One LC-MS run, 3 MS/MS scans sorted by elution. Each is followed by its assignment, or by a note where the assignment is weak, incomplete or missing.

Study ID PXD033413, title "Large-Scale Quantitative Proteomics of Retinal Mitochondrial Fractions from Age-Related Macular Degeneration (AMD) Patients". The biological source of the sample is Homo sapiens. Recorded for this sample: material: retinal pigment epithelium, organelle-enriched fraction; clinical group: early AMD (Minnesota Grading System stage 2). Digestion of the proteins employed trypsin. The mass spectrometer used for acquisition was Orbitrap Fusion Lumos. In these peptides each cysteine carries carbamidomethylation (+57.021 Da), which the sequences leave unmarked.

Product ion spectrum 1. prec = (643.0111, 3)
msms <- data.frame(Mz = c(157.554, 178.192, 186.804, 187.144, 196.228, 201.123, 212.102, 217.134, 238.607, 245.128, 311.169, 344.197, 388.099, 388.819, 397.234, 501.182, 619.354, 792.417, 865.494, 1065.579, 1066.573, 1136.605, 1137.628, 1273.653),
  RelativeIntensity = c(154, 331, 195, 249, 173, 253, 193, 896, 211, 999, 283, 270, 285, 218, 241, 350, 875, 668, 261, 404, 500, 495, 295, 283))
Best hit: PFVPNVHAAEFVPSFLR [90%]
Precursor mass error: -1.9 ppm | Residues whose order the peaks leave open: P1-F2, P4-V6, A9-E10, F11-V12, P13-R17
Ions assigned: 245.128: b2 | 217.134: a2 | 619.354: y5 | 792.417: y14 2+ | 1066.573: y9 M+1 | 1136.605: y10 | 1065.579: y9 | 1273.653: y11 | 311.169: int. VPN | 344.197: b3 | 865.494: y7 | 212.102: int. PN

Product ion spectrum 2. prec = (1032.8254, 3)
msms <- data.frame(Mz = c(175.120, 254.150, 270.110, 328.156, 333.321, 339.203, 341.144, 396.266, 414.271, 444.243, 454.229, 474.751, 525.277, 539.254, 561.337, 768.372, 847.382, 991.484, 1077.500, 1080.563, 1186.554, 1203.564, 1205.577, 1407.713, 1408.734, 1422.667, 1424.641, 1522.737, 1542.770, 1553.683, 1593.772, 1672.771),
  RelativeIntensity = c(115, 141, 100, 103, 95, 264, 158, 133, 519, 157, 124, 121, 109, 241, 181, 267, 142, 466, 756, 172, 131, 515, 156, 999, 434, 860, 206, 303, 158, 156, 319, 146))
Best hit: no peptide assigned
Part of the spectrum fits: RYLGDASVEPDPLQMPTFPPDYGFPER/3 at m/z 1032.16, with 175.120: y1 | 768.372: y6 | 991.484: b9 | 1077.500: y9 | 1203.564: b11 | 1422.667: y12

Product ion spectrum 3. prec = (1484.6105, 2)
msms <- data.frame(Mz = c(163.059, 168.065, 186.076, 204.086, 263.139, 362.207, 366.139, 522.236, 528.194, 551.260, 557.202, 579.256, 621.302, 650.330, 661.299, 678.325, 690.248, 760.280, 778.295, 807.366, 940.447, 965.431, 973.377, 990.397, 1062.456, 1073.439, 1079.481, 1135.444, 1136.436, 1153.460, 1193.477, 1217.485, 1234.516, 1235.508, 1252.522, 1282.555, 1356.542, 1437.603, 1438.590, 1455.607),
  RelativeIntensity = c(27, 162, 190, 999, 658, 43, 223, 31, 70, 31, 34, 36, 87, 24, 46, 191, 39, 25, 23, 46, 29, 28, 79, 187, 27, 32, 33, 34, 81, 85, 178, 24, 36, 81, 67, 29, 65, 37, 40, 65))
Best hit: not identified